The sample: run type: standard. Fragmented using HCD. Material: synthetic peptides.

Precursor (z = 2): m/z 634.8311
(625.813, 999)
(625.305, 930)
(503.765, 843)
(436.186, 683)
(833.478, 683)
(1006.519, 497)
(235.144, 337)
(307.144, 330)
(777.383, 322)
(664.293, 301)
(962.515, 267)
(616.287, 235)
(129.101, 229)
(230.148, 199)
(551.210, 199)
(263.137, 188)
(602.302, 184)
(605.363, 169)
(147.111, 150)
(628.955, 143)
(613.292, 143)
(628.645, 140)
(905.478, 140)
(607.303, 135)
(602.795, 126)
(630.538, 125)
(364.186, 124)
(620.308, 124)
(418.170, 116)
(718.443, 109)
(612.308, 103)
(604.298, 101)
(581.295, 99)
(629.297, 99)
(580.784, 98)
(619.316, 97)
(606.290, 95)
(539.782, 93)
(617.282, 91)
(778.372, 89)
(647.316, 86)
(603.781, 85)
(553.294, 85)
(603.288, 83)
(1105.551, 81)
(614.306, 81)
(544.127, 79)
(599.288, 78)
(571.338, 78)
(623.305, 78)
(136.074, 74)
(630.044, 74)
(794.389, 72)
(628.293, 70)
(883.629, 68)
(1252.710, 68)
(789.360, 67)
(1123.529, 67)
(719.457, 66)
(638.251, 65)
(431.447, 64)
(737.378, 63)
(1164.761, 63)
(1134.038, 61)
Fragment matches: y1-H2O at 129.101, Imm-Y at 136.074, y1 at 147.111, TK internal at 230.148, a2 at 235.144, b2 at 263.137, y2 at 307.144, b3 at 364.186, y3-H2O at 418.170, y3 at 436.186, y8 2+ at 503.765, y4 at 551.210, y9 2+ at 553.294, b5 at 605.363, y5 at 664.293, b6 at 718.443, y6 at 777.383, b7 at 833.478, y7 at 905.478, b8 at 962.515, y8 at 1006.519
Possible peptides:
* YVTKILDEC[Carbamidomethyl]K	99%
Calculated monoisotopic mass: 1267.6482 Da
Precursor error: -0.5 ppm
Cleavages seen: 9 of 9
Neutral mass: 1267.648 Da
Residues the ladder does not order: none